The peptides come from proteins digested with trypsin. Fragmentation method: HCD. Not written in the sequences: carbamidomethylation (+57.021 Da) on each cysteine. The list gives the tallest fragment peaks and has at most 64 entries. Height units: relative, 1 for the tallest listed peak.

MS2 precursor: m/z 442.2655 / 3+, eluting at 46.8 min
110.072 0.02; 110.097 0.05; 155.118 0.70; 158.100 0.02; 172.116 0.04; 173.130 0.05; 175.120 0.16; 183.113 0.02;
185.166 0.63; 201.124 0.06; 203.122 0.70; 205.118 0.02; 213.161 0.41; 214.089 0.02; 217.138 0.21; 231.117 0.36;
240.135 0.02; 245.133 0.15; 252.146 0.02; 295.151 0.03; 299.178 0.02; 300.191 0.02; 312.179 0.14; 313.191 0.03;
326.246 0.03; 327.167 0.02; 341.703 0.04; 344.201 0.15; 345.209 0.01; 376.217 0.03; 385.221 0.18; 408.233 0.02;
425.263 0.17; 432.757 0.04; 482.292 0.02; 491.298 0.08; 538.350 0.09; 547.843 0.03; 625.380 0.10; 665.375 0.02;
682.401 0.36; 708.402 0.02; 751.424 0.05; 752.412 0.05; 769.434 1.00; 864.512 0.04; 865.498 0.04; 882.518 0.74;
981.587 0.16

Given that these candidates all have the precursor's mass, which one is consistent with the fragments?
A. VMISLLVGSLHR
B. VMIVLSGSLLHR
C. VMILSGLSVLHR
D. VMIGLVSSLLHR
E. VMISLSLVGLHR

The answer is B. b and y ions matched in the spectrum: 8 for A, 16 for B, 8 for C, 11 for D and 9 for E.

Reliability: confident
Marked peaks: 110.072 -> H immonium; 173.130 -> internal LS-CO; 175.120 -> y1; 183.113 -> internal LS-H2O; 185.166 -> internal IV-CO; 201.124 -> internal LS; 203.122 -> a2; 213.161 -> internal IV; 217.138 -> internal MI-CO; 231.117 -> b2; 245.133 -> internal MI; 295.151 -> y2-NH3; 300.191 -> internal VLS; 312.179 -> y2; 313.191 -> y5^2; 326.246 -> internal IVL; 341.703 -> y6^2; 344.201 -> b3; 376.217 -> y7-H2O^2; 385.221 -> y7^2; 408.233 -> y3-NH3; 425.263 -> y3; 432.757 -> y8-H2O^2; 482.292 -> y9-H2O^2; 491.298 -> y9^2; 538.350 -> y4; 547.843 -> y10^2; 625.380 -> y5; 665.375 -> y6-NH3; 682.401 -> y6; 751.424 -> y7-H2O; 752.412 -> y7-NH3; 769.434 -> y7; 864.512 -> y8-H2O; 865.498 -> y8-NH3; 882.518 -> y8; 981.587 -> y9